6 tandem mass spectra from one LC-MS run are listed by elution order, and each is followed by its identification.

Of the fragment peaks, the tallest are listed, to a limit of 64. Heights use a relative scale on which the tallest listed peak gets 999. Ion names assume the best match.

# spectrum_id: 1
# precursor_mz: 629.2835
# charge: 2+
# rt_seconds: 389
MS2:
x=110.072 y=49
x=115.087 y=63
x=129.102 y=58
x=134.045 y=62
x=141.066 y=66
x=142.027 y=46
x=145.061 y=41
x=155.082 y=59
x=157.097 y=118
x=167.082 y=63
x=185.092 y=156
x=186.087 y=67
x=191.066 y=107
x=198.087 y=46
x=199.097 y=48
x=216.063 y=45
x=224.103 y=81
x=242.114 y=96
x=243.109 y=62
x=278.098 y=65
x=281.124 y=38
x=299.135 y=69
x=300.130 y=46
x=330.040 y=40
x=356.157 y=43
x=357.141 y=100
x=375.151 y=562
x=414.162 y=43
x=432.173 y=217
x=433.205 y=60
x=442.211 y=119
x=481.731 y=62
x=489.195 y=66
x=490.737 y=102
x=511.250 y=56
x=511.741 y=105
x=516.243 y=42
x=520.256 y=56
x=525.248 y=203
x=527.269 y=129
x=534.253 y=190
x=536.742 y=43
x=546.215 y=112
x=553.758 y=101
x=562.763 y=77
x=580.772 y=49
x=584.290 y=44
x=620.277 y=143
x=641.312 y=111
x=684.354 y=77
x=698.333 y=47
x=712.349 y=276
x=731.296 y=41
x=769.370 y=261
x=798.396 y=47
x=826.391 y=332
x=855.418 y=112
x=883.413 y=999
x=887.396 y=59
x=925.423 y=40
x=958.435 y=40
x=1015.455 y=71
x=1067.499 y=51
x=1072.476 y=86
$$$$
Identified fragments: [(134.05, "y1"), (145.06, "SG internal"), (155.08, "GP internal"), (157.10, "PS-CO internal"), (167.08, "PS-H2O internal"), (185.09, "PS internal"), (186.09, "b3"), (191.07, "y2"), (224.10, "GPS-H2O internal"), (242.11, "GPS internal"), (243.11, "b4"), (278.10, "y3"), (299.14, "GGPS internal"), (300.13, "b5"), (357.14, "y4-H2O"), (375.15, "y4"), (414.16, "y5-H2O"), (432.17, "y5"), (433.21, "b13-H2O^2"), (442.21, "b13^2"), (481.73, "b14-H2O^2"), (489.20, "y6"), (490.74, "b14^2"), (525.25, "b15-H2O^2"), (527.27, "b7"), (534.25, "b15^2"), (536.74, "y14^2"), (546.22, "y7"), (553.76, "b16-H2O^2"), (562.76, "b16^2"), (584.29, "b8"), (620.28, "p-H2O^2"), (641.31, "b9"), (684.35, "a10"), (712.35, "b10"), (731.30, "y10"), (769.37, "b11"), (798.40, "a12"), (826.39, "b12"), (855.42, "a13"), (883.41, "b13"), (887.40, "y11"), (958.44, "y12"), (1015.46, "y13"), (1067.50, "b15"), (1072.48, "y14")]
Call: GGAGGARGGAGGGPSGD
Estimated probability: 0.99

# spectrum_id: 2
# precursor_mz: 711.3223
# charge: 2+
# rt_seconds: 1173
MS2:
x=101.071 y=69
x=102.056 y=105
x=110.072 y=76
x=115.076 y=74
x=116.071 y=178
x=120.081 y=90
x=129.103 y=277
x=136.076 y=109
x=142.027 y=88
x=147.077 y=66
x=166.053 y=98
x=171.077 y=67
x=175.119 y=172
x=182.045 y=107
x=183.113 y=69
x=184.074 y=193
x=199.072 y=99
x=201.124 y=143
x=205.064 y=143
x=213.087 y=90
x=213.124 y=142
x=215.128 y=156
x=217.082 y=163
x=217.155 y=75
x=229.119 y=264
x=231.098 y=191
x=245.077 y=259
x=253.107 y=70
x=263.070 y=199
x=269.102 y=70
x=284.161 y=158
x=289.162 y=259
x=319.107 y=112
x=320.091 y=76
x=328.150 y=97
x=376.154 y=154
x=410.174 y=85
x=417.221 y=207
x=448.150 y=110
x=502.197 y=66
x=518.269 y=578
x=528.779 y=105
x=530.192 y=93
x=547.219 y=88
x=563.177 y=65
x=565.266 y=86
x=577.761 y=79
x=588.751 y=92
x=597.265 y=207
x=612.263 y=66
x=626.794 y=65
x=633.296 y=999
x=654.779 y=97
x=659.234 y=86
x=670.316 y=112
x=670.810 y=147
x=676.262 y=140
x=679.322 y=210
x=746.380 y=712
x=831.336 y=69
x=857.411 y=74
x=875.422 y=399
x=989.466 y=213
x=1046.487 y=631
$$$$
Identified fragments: [(101.07, "immonium Q"), (102.06, "immonium E"), (175.12, "y1"), (199.07, "DT-H2O internal"), (201.12, "a2"), (205.06, "M(ox)G internal"), (217.08, "DT internal"), (229.12, "b2"), (263.07, "DM(ox) internal"), (289.16, "y2"), (319.11, "M(ox)GN internal"), (320.09, "DM(ox)G internal"), (376.15, "b3"), (417.22, "y3"), (448.15, "M(ox)GNE internal"), (518.27, "y4"), (530.19, "b5-NH3"), (547.22, "b5"), (565.27, "y10-CH4SO^2"), (588.75, "y10-NH3^2"), (597.27, "y10^2"), (612.26, "b6-CH4SO"), (633.30, "y5"), (654.78, "y11^2"), (659.23, "b6-NH3"), (676.26, "b6"), (679.32, "p-CH4SO^2"), (746.38, "y6"), (857.41, "y7-H2O"), (875.42, "y7"), (989.47, "y8"), (1046.49, "y9")]
Call: LDM(ox)GNEIDTQNR
Estimated probability: 0.99

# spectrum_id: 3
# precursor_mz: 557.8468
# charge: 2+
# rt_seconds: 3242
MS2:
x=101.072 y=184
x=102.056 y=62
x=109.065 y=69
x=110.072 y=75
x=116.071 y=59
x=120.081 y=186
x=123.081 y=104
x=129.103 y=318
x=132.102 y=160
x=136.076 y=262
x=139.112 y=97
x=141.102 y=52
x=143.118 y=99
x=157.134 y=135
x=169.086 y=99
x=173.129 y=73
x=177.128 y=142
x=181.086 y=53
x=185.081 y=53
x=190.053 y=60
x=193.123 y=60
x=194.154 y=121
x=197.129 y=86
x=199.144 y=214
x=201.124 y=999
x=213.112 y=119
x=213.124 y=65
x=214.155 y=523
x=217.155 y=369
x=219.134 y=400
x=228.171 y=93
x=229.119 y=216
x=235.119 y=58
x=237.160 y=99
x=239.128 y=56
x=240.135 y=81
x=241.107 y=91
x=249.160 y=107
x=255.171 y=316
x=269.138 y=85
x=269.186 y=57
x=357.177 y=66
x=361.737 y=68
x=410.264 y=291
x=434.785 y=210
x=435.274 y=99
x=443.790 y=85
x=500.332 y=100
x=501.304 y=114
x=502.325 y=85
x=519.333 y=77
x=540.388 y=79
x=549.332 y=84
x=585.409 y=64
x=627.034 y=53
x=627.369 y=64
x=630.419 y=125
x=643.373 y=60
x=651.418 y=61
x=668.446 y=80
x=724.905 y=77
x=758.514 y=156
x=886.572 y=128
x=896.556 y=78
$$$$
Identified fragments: [(101.07, "immonium Q"), (132.10, "y1"), (201.12, "a2"), (219.13, "y2"), (229.12, "b2"), (357.18, "b3"), (434.79, "y8-H2O^2"), (435.27, "y8-NH3^2"), (443.79, "y8^2"), (500.33, "y9^2"), (502.33, "y5"), (549.33, "p-NH3^2"), (630.42, "y6"), (758.51, "y7"), (886.57, "y8"), (896.56, "b8")]
Call: DIQKKLGISL
Estimated probability: 0.99

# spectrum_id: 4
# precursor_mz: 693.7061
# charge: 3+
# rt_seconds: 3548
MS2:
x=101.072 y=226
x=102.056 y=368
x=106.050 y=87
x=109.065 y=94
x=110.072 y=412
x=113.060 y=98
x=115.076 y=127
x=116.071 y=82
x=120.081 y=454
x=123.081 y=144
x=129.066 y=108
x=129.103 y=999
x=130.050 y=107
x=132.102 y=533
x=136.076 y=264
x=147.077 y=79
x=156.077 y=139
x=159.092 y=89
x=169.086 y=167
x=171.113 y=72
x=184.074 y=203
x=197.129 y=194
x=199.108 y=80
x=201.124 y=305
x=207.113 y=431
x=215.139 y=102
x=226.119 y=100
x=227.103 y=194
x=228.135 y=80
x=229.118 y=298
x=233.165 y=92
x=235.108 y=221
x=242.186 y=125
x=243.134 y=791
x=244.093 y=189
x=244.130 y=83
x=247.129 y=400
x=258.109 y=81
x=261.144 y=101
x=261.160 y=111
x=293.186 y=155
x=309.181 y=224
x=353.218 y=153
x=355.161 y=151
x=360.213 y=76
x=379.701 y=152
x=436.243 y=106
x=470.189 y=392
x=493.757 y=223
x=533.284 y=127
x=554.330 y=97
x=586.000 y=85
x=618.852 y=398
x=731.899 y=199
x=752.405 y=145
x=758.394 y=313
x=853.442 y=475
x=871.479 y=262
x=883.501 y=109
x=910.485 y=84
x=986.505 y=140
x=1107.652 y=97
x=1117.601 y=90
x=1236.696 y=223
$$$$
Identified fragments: [(101.07, "immonium Q"), (102.06, "immonium E"), (132.10, "y1"), (242.19, "b2"), (243.13, "y2-H2O"), (258.11, "AGE internal"), (261.14, "y2"), (353.22, "b4-NH3"), (355.16, "PEQ internal"), (470.19, "PEQD internal"), (554.33, "b11^2"), (618.85, "b12^2"), (731.90, "b14^2"), (853.44, "b16^2"), (1107.65, "b11"), (1236.70, "b12")]
Call: LKAGEKPNGLVEPEQDLEL
Estimated probability: 0.90

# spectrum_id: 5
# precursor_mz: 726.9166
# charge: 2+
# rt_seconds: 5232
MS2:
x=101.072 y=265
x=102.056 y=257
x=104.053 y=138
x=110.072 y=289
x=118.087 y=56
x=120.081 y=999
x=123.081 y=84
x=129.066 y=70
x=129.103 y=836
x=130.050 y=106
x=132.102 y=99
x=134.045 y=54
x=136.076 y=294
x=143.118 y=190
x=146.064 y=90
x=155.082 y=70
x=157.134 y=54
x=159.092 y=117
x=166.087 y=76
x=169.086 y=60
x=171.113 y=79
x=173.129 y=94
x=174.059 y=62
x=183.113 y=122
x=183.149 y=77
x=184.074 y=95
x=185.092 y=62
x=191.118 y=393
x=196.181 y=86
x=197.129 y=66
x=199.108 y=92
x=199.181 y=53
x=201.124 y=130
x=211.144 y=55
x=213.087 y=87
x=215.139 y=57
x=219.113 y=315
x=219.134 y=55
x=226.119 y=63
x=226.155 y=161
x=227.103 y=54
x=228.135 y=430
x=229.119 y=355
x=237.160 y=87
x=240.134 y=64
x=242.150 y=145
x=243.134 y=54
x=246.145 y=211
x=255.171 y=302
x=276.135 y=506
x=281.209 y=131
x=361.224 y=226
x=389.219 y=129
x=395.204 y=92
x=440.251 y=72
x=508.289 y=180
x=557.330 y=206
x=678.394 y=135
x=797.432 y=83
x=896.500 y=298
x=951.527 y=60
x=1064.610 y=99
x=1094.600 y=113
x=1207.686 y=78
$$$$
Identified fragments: [(101.07, "immonium Q"), (110.07, "immonium H"), (118.09, "y1"), (120.08, "immonium F"), (191.12, "a2"), (219.11, "b2"), (228.14, "y2-H2O"), (229.12, "y2-NH3"), (246.15, "y2"), (276.14, "b3"), (361.22, "a4"), (389.22, "b4"), (395.20, "ASHV internal"), (440.25, "PTLQ internal"), (557.33, "y5"), (797.43, "b8"), (896.50, "b9"), (951.53, "y9"), (1064.61, "y10"), (1094.60, "b11"), (1207.69, "b12")]
Call: AFGILASHVPTLQV
Estimated probability: 0.99

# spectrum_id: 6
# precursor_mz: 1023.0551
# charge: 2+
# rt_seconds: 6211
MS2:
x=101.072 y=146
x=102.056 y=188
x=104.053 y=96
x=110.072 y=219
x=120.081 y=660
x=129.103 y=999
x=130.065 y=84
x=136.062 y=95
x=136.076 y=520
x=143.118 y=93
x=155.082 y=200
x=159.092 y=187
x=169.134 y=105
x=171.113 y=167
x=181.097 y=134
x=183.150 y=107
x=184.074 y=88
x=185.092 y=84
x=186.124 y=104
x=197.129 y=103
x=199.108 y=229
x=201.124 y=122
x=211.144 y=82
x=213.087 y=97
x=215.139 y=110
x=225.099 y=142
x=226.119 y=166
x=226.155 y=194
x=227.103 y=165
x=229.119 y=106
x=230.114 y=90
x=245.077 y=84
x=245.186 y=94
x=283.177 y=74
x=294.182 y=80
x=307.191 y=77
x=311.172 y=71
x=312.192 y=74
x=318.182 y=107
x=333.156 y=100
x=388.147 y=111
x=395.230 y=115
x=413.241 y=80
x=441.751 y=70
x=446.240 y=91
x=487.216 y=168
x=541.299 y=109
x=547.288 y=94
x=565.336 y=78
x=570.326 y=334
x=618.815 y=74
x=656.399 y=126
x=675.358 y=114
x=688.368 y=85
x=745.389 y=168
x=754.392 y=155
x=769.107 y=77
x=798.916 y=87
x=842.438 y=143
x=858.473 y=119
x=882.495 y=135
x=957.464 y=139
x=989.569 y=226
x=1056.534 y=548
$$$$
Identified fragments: [(101.07, "immonium Q"), (120.08, "immonium F"), (230.11, "TGA internal"), (245.19, "y2"), (294.18, "PTL-H2O internal"), (312.19, "PTL internal"), (318.18, "FGI internal"), (333.16, "GAFG internal"), (388.15, "b4"), (413.24, "PTLT internal"), (487.22, "b5"), (541.30, "PTLTGA internal"), (618.82, "b12-H2O^2"), (675.36, "b13-H2O^2"), (754.39, "b15-H2O^2"), (798.92, "b16^2"), (842.44, "b8"), (957.46, "b9"), (989.57, "y10"), (1056.53, "b10")]
Call: DSANVKQVDVPTLTGAFGIL
Estimated probability: 0.90

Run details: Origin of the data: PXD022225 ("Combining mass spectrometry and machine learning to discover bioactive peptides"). The sample analysed here came from Mus musculus. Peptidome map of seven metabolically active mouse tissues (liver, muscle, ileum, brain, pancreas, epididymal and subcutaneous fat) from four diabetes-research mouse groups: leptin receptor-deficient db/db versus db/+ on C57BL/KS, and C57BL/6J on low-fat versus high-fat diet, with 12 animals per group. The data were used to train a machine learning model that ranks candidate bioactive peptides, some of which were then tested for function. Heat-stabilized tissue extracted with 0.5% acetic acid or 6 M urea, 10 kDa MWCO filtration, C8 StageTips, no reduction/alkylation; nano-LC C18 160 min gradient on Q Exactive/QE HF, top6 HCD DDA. Experimental condition: material: brain; strain: C57BL/KS; genotype: Lepr db/+; health: lean control; time: age 15 weeks. Protease treatment was omitted before the peptides were measured. The technique used to fragment the peptides was HCD.